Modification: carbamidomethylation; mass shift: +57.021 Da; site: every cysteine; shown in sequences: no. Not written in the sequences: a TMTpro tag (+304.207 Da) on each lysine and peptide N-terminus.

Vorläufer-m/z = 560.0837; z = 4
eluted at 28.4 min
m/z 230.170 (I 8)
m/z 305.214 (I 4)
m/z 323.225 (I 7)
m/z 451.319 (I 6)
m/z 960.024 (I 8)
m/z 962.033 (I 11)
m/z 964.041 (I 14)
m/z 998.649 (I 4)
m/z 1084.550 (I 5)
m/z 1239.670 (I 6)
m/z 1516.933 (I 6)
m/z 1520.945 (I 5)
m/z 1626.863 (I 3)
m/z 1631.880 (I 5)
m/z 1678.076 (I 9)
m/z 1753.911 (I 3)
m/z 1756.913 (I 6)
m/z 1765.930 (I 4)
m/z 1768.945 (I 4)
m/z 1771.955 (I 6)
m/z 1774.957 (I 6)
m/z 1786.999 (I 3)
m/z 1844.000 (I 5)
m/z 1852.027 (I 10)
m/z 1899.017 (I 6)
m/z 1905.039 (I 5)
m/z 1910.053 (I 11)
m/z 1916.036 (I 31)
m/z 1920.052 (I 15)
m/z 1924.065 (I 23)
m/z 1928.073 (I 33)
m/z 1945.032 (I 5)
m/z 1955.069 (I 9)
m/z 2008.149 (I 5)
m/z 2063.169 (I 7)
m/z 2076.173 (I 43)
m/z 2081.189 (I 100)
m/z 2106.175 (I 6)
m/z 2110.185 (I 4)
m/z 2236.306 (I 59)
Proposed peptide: EKEEDKDK
Est. probability: 0.90
Molecular formula: C73[13C]28H169N15[15N]8O31
Monoisotopic mass: 2236.3057 Da
Bond coverage: 2 of 7
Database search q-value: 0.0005
From protein: 26S proteasome non-ATPase regulatory subunit 2 (Psmd2, Q4FZT9)
Location: 624-631
Protein's organism: Rattus norvegicus
Observed mass: 2236.306 Da
Residues whose order the peaks leave open: E1-D5, K6-D7
Peak identities: y1 at 451.319, y3 at 998.649, b5 at 1239.670, b7 at 1786.999, tag ion at 305.214

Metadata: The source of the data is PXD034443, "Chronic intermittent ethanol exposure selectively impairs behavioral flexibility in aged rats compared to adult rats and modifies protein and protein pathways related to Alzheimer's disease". Organism of origin: Rattus norvegicus. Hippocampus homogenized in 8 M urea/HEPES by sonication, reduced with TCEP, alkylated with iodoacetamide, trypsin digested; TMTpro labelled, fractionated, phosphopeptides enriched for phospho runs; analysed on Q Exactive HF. Recorded for this sample: material: hippocampus; time: young adult (8 weeks old at start); tmt mix: ethanol gavage and water gavage rats; fraction: 24. Enzyme: trypsin. The measurements were made on Q Exactive HF.